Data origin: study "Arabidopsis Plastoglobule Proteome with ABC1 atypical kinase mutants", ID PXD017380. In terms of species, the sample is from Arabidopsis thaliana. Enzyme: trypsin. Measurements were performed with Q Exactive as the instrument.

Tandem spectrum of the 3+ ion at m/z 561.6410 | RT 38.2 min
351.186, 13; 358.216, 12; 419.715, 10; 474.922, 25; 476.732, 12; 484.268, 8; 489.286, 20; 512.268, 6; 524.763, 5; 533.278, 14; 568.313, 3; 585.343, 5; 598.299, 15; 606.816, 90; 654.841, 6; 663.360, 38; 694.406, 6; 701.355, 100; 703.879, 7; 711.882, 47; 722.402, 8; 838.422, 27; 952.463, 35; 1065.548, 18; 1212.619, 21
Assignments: 489.29 y4+, 701.36 y6+ +PD, 351.19 y6++, 838.42 y7+ +H, 419.72 y7++, 952.46 y8+ +N, 476.73 y8++, 1065.55 y9+ +L, 533.28 y9++, 1212.62 y10+ +F, 606.82 y10++, 663.36 y11++ +I, 711.88 y12++ +P, 474.92 y12+++, 358.22 b3+ +LFP, 524.76 y9-NH3++, 598.30 y10-NH3++, 654.84 y11-NH3++, 512.27 internal FLNH, 585.34 internal PIFLN, 722.40 internal PIFLNH
Candidate peptides:
#1 LFPIFLNHPDVNTR (firm)
PTMs: none
Theoretical neutral mass: 1681.8940 Da
Mass error: +4.2 ppm
Explained intensity: 96%
Backbone bonds with an ion: 8 of 13
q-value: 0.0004
Order not shown by the fragments: L1-F2, P9-D10, V11-R14